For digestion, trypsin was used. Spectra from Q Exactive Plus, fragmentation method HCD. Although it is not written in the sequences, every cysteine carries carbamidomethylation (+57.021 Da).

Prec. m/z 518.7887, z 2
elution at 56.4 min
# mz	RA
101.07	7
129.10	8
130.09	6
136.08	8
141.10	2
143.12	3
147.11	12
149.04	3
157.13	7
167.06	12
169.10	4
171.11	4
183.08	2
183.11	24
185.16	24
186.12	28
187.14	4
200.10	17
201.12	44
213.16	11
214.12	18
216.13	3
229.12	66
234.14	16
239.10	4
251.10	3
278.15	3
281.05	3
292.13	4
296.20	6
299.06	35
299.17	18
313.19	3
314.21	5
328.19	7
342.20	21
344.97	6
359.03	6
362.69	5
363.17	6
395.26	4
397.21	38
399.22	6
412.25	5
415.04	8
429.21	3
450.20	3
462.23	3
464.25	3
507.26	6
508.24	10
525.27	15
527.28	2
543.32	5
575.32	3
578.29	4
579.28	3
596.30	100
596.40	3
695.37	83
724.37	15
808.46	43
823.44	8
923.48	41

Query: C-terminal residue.
K (lysine).

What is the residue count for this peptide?
A total of 9 residues.

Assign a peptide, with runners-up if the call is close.
LDIVAQYSK (99%)

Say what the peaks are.
  101.07 immonium Q
  129.10 y1-H2O
  130.09 y1-NH3
  136.08 immonium Y
  143.12 internal-VA-CO
  147.11 y1
  171.11 internal-VA
  185.16 internal-IV-CO
  200.10 internal-AQ
  201.12 a2
  213.16 internal-IV
  216.13 y2-H2O
  229.12 b2
  234.14 y2
  251.10 internal-YS
  292.13 internal-QY
  299.17 internal-VAQ
  314.21 a3
  328.19 internal-DIV
  342.20 b3
  363.17 internal-AQY
  397.21 y3
  399.22 internal-DIVA
  412.25 internal-IVAQ
  450.20 internal-AQYS
  462.23 internal-VAQY
  507.26 y4-H2O
  508.24 y4-NH3
  525.27 y4
  578.29 y5-H2O
  579.28 y5-NH3
  596.30 y5
  695.37 y6
  808.46 y7
  923.48 y8

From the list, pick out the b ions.
b2 and b3.